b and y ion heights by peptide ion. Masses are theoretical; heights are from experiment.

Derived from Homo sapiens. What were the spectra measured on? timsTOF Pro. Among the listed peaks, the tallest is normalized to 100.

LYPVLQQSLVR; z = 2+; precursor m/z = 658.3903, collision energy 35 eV
474.303   29 y4
586.360   39 b5
602.362   33 y5
730.421   58 y6
843.505   100 y7
942.573   31 y8
1039.626   93 y9

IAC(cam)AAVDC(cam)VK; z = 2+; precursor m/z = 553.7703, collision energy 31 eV
345.159   59 b3
406.212   41 y3
521.239   53 y4
620.307   27 y5
691.344   96 y6
701.329   25 b7
762.381   100 y7
922.412   95 y8
960.428   16 b9
993.449   32 y9

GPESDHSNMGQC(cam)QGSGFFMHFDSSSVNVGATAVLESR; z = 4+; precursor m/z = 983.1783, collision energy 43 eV
603.346   81 y5
623.242   68 b6
674.383   63 y6
714.767   65 b13 2+
775.431   100 y7
846.468   33 y8
903.489   79 y9
1002.558   17 y10
1096.423   9 b20 2+
1314.502   74 b24 2+

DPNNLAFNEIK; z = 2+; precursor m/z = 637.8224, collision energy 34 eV
389.239   51 y3
441.173   18 b4
503.282   18 y4
554.257   41 b5
625.294   23 b6
650.351   25 y5
721.388   100 y6
834.472   3 y7
948.515   24 y8
1015.448   20 b9
1062.558   26 y9

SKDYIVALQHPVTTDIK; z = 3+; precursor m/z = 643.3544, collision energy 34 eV
260.197   46 y2
331.161   53 b3
476.271   51 y4
494.225   77 b4
577.319   60 y5
578.311   4 b10 2+
607.309   38 b5
611.843   91 y11 2+
661.377   40 y12 2+
676.372   41 b12 2+
676.388   100 y6
706.377   30 b6
717.919   51 y13 2+
773.440   59 y7
777.414   30 b7
799.451   60 y14 2+
834.933   35 b15 2+
856.965   38 y15 2+
890.498   32 b8
891.475   48 b16 2+
910.499   40 y8
1038.558   73 y9
1222.679   30 y11

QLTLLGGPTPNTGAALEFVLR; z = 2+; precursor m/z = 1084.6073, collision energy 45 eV
343.198   81 b3
456.282   94 b4
534.340   98 y4
569.366   100 b5
626.387   77 b6
663.382   52 y5
683.409   71 b7
776.466   64 y6
881.509   58 b9
918.541   92 y8
1076.610   92 y10
1193.652   12 b12
1287.706   39 y12
1485.806   37 y14
1542.828   43 y15

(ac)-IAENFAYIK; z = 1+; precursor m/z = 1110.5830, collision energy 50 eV
227.139   59 b2
260.197   51 y2
494.297   74 y4
617.293   100 b5
688.330   42 b6
755.409   48 y6
851.393   65 b7
964.477   63 b8

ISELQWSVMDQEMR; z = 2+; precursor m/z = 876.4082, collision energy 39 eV
306.159   54 y2
443.250   38 b4
571.309   48 b5
678.288   78 y5
757.388   23 b6
809.328   40 y6
844.420   44 b7
908.396   39 y7
995.428   37 y8
1181.508   100 y9
1309.566   43 y10
1422.650   15 y11
1446.657   30 b12

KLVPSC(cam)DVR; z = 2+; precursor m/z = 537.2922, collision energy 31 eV
242.186   27 b2
274.187   38 y2
341.255   42 b3
389.214   21 y3
549.245   22 y4
636.277   33 y5
733.330   100 y6
800.397   24 b7
832.398   67 y7
945.482   23 y8

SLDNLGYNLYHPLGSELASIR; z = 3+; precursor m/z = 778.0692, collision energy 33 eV
316.150   86 b3
543.277   63 b5
559.356   53 y5
590.328   78 y11 2+
728.401   88 y13 2+
775.431   42 y7
785.423   95 y14 2+
832.452   52 y8
866.954   100 y15 2+
895.465   62 y16 2+
952.007   52 y17 2+
1009.029   82 y18 2+
1042.589   34 y10
1066.542   88 y19 2+
1179.648   58 y11

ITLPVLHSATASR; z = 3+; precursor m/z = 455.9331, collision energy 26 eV
262.151   52 y2
333.188   40 y3
365.186   31 y7 2+
421.728   33 y8 2+
434.236   36 y4
471.262   32 y9 2+
505.273   20 y5
519.788   56 y10 2+
576.330   45 y11 2+
592.305   100 y6
626.854   61 y12 2+
729.364   41 y7
842.448   35 y8
941.516   33 y9
1038.569   36 y10

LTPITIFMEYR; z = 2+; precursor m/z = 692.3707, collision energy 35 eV
338.182   63 y2
467.225   40 y3
598.265   29 y4
745.334   100 y5
858.418   72 y6
959.466   57 y7
1072.550   20 y8
1169.602   39 y9

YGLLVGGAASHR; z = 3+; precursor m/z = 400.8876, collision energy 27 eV
221.092   100 b2
312.178   75 y2
334.176   58 b3
399.210   44 y3
470.247   89 y4
541.284   63 y5
598.306   98 y6
655.327   78 y7
754.395   40 y8
867.480   43 y9